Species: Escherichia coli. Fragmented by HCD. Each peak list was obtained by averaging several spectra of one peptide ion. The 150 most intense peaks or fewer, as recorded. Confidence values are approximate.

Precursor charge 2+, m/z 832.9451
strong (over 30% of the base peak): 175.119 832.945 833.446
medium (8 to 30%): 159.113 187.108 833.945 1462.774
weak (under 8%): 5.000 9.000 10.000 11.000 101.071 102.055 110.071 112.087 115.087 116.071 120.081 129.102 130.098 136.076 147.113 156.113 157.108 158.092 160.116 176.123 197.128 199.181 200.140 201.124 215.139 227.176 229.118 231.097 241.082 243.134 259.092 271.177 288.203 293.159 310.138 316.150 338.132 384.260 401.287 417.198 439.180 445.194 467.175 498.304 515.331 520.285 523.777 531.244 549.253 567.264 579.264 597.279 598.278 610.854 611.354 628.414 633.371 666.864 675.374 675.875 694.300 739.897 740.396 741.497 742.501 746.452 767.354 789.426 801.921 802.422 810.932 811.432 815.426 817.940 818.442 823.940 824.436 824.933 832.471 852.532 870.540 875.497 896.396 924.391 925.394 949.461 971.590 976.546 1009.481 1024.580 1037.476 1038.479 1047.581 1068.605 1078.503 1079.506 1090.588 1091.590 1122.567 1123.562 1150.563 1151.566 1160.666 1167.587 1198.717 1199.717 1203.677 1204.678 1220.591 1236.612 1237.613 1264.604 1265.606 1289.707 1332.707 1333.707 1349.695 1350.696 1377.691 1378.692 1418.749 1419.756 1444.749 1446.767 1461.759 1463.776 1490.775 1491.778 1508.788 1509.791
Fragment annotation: 102.055 is immonium E | 112.087 is immonium R-NH3 | 157.108 is y1-H2O | 158.092 is y1-NH3 | 159.113 is a2 | 160.116 is a2 13C | 175.119 is y1 | 176.123 is y1 13C | 187.108 is b2 | 199.181 is int LL-CO | 201.124 is int VE-CO | 215.139 is int EL-CO | 227.176 is int LL | 229.118 is int VE | 231.097 is int TE | 243.134 is int EL | 271.177 is y2-NH3 | 288.203 is y2 | 316.150 is b3 | 384.260 is y3-NH3 | 401.287 is y3 | 439.180 is a4 | 467.175 is b4 | 498.304 is y4-NH3 | 515.331 is y4 | 628.414 is y5 | 666.864 is y11-NH3++ | 675.374 is y11++ | 675.875 is y11++ 13C | 694.300 is b6 | 739.897 is y12++ | 740.396 is y12++ 13C | 741.497 is y6 | 742.501 is y6 13C | 789.426 is y13++ | 823.940 is precursor-H2O++ | 824.436 is precursor-NH3++ | 824.933 is precursor-NH3++ 13C | 832.945 is precursor++ | 833.446 is precursor++ 13C | 833.945 is precursor++ 13C2 | 852.532 is y7-H2O | 870.540 is y7 | 896.396 is a8 | 924.391 is b8 | 925.394 is b8 13C | 971.590 is y8 | 1009.481 is a9 | 1037.476 is b9 | 1038.479 is b9 13C | 1068.605 is y9-NH3 | 1122.567 is a10 | 1123.562 is a10 13C | 1150.563 is b10 | 1151.566 is b10 13C | 1198.717 is y10 | 1199.717 is y10 13C | 1236.612 is a11 | 1237.613 is a11 13C | 1264.604 is b11 | 1265.606 is b11 13C | 1332.707 is y11-NH3 | 1333.707 is y11-NH3 13C | 1349.695 is a12 | 1350.696 is a12 13C | 1377.691 is b12 | 1378.692 is b12 13C | 1461.759 is y12-NH3 | 1462.774 is a13 | 1463.776 is a13 13C | 1490.775 is b13 | 1491.778 is b13 13C
Potential peptides:
1) SVEELNTELLNLLR + a sodium ion in place of a proton (+21.982 Da) (site open) | confident
Source protein: Large ribosomal subunit protein uL29 (rpmC, P0A7M6)
Position in protein: 10-23
Species: Escherichia coli